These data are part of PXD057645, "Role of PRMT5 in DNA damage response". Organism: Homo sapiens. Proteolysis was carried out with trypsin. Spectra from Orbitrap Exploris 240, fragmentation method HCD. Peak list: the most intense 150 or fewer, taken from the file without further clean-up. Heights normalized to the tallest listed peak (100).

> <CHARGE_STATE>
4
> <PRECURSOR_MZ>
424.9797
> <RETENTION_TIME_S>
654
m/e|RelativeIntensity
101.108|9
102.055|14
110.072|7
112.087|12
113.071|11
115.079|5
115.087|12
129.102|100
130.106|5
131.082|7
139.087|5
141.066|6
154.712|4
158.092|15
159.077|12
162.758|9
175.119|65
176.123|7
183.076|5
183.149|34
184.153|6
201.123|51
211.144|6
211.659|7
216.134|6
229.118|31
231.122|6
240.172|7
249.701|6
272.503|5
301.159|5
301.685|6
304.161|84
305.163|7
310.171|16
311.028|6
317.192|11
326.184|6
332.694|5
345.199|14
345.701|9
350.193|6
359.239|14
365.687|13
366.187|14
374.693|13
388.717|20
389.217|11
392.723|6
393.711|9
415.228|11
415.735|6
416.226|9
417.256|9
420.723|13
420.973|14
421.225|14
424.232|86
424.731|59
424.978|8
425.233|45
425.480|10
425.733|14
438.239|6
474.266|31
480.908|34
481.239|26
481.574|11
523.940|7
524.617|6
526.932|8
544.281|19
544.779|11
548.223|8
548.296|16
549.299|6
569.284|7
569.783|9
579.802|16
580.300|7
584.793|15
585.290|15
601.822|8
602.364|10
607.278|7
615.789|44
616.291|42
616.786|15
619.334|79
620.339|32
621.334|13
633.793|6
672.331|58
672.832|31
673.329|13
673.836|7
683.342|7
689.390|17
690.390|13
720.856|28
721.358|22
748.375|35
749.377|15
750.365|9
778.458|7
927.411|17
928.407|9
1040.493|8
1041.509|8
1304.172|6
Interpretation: KKPLGERPKDEDER
ID confidence: 90%
Other candidates: none in contention
Modified residues: none
Molecular formula: C71H121N23O25
Calculated monoisotopic mass: 1695.8904 Da
Matched intensity: 37%
Bond coverage: 5 of 13
Observed mass: 1695.890 Da
Ion assignments: a1 101.108, immonium E 102.055, immonium R-NH3 112.087, b2++ 129.102, y1-NH3 158.092, y1 175.119, y1 M+1 176.123, b2-NH3 240.172, y2 304.161, y2 M+1 305.163, precursor-NH3++++ 420.723, precursor-NH3++++ M+1 420.973, precursor-NH3++++ M+2 421.225, precursor++++ 424.978, y12+++ 480.908, y12+++ M+1 481.239, y12+++ M+2 481.574, y10-NH3++ 607.278, y10++ 615.789, y10++ M+1 616.291, y11++ 672.331, y11++ M+1 672.832, y11++ M+2 673.329, y11++ M+3 673.836, y12++ 720.856, y12++ M+1 721.358